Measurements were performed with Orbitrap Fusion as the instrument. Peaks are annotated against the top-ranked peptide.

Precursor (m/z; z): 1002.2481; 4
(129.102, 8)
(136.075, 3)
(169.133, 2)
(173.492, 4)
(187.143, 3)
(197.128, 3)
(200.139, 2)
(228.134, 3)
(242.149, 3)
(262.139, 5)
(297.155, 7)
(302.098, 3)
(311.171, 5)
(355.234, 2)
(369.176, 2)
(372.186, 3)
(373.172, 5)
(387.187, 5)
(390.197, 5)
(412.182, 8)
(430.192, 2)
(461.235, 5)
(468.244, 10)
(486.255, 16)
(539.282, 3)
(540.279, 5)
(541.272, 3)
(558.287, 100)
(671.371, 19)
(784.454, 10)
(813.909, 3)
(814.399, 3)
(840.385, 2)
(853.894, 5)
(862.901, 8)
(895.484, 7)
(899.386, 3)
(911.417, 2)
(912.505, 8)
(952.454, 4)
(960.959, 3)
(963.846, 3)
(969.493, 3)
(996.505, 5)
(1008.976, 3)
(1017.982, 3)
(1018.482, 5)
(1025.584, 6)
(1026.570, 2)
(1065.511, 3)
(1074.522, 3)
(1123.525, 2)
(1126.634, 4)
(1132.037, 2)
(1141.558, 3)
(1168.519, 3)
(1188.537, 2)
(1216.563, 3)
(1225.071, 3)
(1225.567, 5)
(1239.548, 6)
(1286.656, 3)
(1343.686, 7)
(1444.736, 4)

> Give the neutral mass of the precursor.
4004.963 Da [(m/z − 1.00728) × 4].

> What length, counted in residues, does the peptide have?
Residues: 36.

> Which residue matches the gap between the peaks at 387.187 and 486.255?
Spacing 99.068 -> valine (V), residue mass 99.068.

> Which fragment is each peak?
y2: 262.139
y3: 390.197
y4: 461.235
y5: 558.287
y6: 671.371
y7: 784.454
y8: 912.505
y9: 1025.584
y10: 1126.634
y11: 1286.656
y12: 1343.686
y13: 1444.736
b3: 387.187
b4: 486.255
b15(2+): 862.901
b16(2+): 911.417
b17(2+): 960.959
b18(2+): 1017.982
b19(2+): 1074.522
b20(2+): 1132.037
b22(2+): 1225.071
y1-H2O: 129.102
y3-H2O: 372.186
y3-NH3: 373.172
y5-H2O: 540.279
y8-NH3: 895.484
b3-H2O: 369.176
b4-H2O: 468.244
b15-H3PO4(2+): 813.909
b15-H2O(2+): 853.894
b17-NH3(2+): 952.454
b18-H2O(2+): 1008.976
b19-H2O(2+): 1065.511
b20-NH3(2+): 1123.525
b22-NH3(2+): 1216.563
VP-CO internal: 169.133
VP internal: 197.128
NI-CO internal: 200.139
NI internal: 228.134
IQ internal: 242.149
PQA internal: 297.155
DEG internal: 302.098
PVN internal: 311.171
IQL internal: 355.234
PAQD internal: 412.182
PVNID internal: 539.282
b15-H3PO4(2+)+i: 814.399
b18(2+)+i: 1018.482
b22(2+)+i: 1225.567

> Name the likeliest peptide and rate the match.
1. EEKVPPPRS(ph)PQAQEAPVNIDEGLTGC(cam)TIQLLPAQDK (99%)

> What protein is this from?
Microtubule-associated protein 1A (MAP1A, P78559), residues 1061 to 1096.

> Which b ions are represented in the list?
b3, b4, b15, b16, b17, b18, b19, b20 and b22.

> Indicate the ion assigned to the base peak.
You are looking at y5 at m/z 558.287, which corresponds to the last 5 residues (PAQDK), charge 1+.

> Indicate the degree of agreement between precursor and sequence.
Against the calculated m/z of 1002.2461, the error is +2.0 ppm.